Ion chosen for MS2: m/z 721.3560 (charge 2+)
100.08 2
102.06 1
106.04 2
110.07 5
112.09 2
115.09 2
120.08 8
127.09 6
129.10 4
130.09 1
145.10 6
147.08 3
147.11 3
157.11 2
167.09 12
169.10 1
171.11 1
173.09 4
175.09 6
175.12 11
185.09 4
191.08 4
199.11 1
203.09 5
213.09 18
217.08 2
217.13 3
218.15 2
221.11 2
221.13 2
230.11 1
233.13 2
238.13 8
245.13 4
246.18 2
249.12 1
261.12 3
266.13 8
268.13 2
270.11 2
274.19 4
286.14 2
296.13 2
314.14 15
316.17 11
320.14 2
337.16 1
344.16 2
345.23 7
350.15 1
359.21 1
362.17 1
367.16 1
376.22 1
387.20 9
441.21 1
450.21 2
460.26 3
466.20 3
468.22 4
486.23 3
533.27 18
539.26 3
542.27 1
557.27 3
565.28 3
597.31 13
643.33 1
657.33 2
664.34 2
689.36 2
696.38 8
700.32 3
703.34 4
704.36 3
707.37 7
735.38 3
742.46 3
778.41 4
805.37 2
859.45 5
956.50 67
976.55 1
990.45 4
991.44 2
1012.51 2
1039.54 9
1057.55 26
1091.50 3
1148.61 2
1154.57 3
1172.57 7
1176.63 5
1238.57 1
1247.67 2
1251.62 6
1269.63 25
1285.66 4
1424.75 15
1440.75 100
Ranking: {"ATPDTPYVHDVAR": 0.99}
Mods: none | Formula: C63H96N18O21 | Monoisotopic mass: 1440.6997 Da | Intensity explained: 38% | Cleavages seen: 10 of 12 | Source protein: asparagine synthase (glutamine-hydrolyzing) (asnO5, A0ABY3ZD70) | Organism: Streptomyces rimosus | Measured neutral mass: 1440.697 Da | Residues whose order the peaks leave open: A1-T2, V11-A12
Explained peaks: 956.50: y8, 1057.55: y9, 1269.63: y11, 314.14: internal-TPD, 597.31: y5, 175.12: y1, 1039.54: y9-H2O, 696.38: y6, 345.23: y3, 1172.57: y10, 1251.62: y11-H2O, 145.10: a2, 110.07: imm(H), 859.45: y7, 173.09: b2, 1154.57: y10-H2O, 460.26: y4, 157.11: y1-H2O, 286.14: internal-DVA, 296.13: internal-TPD-H2O, 112.09: imm(R-NH3), 344.16: internal-TPY-H2O, 362.17: internal-TPY, 367.16: b4-H2O

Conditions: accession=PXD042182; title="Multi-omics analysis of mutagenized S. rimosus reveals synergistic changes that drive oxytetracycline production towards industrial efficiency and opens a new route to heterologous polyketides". Organism of origin: Streptomyces rimosus subsp. rimosus. The sample: material: cells. The proteins had been digested by trypsin. The spectra were recorded on Q Exactive HF. Charge deconvolution was applied to those fragments whose charge was readable.